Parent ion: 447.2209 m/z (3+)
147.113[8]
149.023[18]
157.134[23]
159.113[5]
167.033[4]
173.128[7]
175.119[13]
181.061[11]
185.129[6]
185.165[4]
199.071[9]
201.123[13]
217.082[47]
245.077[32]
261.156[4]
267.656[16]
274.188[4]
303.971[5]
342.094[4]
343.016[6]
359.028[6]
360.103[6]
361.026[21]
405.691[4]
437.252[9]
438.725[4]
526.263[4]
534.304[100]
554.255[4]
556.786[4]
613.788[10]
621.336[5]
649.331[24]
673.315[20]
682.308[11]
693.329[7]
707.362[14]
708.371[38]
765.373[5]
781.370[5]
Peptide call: LSESLHPADENK
Reliability: very high
Modified residues: none | Error: -0.5 ppm | Share of listed intensity explained: 17% | Protein: Biorientation of chromosomes in cell division 1 like 1 (BOD1L1, A0AAA9T5M5) | Residues: 632-643 | Neutral mass: 1338.641 Da | Order not fixed by the main ion series: E3-L5, P7-E10
Peak assignments:
147.113[8] = y1
149.023[18] = none
157.134[23] = none
159.113[5] = none
167.033[4] = none
173.128[7] = a2
175.119[13] = none
181.061[11] = none
185.129[6] = none
185.165[4] = none
199.071[9] = none
201.123[13] = b2
217.082[47] = none
245.077[32] = none
261.156[4] = y2
267.656[16] = none
274.188[4] = none
303.971[5] = none
342.094[4] = none
343.016[6] = none
359.028[6] = none
360.103[6] = none
361.026[21] = none
405.691[4] = y7^2
437.252[9] = none
438.725[4] = none
526.263[4] = none
534.304[100] = none
554.255[4] = none
556.786[4] = none
613.788[10] = y11^2
621.336[5] = none
649.331[24] = b6-18
673.315[20] = y6
682.308[11] = none
693.329[7] = none
707.362[14] = none
708.371[38] = none
765.373[5] = none
781.370[5] = none

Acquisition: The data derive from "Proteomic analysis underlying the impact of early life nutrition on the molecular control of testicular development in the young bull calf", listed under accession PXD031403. Sample organism: Bos taurus. Sample details: material: testes parenchyma. Proteins were proteolysed with trypsin. Instrument and fragmentation method: Q Exactive, HCD.